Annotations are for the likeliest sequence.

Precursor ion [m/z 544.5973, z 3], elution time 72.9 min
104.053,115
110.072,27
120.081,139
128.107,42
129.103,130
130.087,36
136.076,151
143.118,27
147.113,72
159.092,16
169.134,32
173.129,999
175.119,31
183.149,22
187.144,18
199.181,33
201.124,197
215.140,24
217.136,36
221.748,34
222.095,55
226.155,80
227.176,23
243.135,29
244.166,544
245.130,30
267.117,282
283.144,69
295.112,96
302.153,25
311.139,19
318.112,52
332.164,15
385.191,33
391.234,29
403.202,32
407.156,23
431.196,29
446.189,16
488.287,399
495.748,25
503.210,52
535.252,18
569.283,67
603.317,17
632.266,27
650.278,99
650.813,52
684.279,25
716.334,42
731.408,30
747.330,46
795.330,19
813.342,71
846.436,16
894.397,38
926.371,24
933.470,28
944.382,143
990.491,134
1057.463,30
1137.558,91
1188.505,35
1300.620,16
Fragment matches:
ion	m/z
y1+ +K	147.113
y2+ +P	244.166
y3+ +F	391.234
y4+ +P	488.287
y5+ +D	603.317
y6+ +K	731.408
y7+ +D	846.436
y8+ +S	933.470
y9+ +G	990.491
y9++	495.748
y10+ +F	1137.558
y10++	569.283
y11+ +Y	1300.620
y11++	650.813
y12++ +M	716.334
b2+ +SL	201.124
b3+ +M	332.164
y1-H2O+	129.103
y1-NH3+	130.087
y2-H2O+	226.155
a2+	173.129
internal LM-CO	217.136
internal LM	245.130
internal MY-CO	267.117
internal YF-CO	283.144
internal MY	295.112
internal YF	311.139
internal FGSD	407.156
internal SDKD	446.189
M immonium	104.053
F immonium	120.081
Y immonium	136.076
Call: SLMYFGSDKDPFPK
Confidence in the match: secure
PTMs: none
Formula: C76H110N16O22S
Calculated monoisotopic mass: 1630.7701 Da
Protein match: Arf-GAP with Rho-GAP domain, ANK repeat and PH domain-containing protein 3 (ARAP3, Q8WWN8)
Taxon: Homo sapiens
Precursor neutral mass: 1630.770 Da
Order taken from the database: S1-L2

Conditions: The sample is from Homo sapiens. Recorded for this sample: material: bladder tissue; method: LC-MS/MS, Q Exactive HF. For digestion, trypsin was used. Spectra were acquired by HCD fragmentation.